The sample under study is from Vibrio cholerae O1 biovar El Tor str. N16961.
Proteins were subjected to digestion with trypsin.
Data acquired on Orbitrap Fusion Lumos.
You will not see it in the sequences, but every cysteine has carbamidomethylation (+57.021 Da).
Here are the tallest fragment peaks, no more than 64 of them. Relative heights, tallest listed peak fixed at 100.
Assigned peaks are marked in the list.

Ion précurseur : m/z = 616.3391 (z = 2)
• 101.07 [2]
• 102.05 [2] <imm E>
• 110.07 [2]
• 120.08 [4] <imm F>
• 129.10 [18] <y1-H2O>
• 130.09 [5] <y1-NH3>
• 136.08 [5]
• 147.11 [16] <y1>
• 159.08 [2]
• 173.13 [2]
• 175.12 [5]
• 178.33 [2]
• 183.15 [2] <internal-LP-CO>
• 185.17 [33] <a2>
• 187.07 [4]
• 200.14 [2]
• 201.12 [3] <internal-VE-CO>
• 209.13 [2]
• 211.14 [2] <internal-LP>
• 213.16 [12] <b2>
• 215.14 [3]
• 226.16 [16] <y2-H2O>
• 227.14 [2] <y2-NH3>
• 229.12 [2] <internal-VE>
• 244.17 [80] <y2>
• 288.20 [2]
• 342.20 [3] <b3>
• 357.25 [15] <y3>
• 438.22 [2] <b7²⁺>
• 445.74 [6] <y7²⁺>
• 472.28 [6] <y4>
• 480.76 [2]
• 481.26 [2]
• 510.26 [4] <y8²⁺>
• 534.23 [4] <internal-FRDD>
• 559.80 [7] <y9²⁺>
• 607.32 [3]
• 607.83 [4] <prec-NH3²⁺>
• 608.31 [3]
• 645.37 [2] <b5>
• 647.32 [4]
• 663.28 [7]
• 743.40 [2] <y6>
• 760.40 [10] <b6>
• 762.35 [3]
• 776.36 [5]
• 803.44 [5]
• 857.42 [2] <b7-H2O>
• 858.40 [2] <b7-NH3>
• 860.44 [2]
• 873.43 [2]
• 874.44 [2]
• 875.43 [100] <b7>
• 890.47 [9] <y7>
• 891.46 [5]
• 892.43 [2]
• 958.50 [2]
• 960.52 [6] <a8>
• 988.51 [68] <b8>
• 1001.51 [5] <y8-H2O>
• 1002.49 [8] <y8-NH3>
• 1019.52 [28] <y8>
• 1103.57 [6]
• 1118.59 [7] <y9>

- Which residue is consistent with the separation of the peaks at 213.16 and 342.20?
  Delta = 129.04; match: glutamate (E) (residue mass 129.04).

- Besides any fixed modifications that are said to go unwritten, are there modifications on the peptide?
  No modifications to list.

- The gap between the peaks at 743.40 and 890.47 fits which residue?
  They sit 147.07 apart, and that matches phenylalanine (F) (residue mass 147.07).

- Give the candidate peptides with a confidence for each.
  1. LVEFRDDLPK (firm, 99%)

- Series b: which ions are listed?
  b2, b3, b5, b6, b7 and b8.

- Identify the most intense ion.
  m/z: 875.43 | Ion: b7 | Description: the first 7 residues (LVEFRDD), charge 1+

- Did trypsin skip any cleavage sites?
  1, namely after R5.